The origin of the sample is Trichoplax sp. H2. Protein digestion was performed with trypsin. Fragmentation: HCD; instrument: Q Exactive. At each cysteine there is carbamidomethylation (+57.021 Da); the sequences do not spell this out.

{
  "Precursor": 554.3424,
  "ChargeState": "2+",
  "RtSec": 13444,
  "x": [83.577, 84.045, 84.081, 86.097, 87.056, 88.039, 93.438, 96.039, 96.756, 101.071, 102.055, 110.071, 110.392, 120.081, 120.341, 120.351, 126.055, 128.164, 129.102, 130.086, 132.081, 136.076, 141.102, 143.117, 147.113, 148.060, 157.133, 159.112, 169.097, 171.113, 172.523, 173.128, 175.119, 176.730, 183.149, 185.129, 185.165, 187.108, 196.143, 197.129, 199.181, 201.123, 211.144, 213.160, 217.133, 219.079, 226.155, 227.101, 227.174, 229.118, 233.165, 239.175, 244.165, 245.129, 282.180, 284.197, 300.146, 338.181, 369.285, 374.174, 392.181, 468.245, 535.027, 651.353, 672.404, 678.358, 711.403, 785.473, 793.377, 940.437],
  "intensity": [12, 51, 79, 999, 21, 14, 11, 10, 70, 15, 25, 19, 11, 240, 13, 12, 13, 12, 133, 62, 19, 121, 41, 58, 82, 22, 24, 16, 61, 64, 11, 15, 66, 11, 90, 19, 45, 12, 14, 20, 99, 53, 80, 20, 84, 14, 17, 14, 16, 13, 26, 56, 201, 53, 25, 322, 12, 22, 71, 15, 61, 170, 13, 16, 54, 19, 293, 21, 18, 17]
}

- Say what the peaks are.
  84.081 is Imm-K-NH3; 86.097 is Imm-L/I; 88.039 is Imm-D; 129.102 is y1-H2O; 130.086 is y1-NH3; 143.117 is a2; 147.113 is y1; 157.133 is internal IA-CO; 171.113 is b2; 183.149 is internal IP-CO; 185.129 is internal IA; 199.181 is internal LI-CO; 211.144 is internal IP; 226.155 is y2-H2O; 227.174 is internal LI; 244.165 is y2; 282.180 is internal PIA; 284.197 is b3; 468.245 is internal PIAAD; 711.403 is y7

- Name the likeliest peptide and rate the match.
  {"LGLIPIAADPK": 0.95}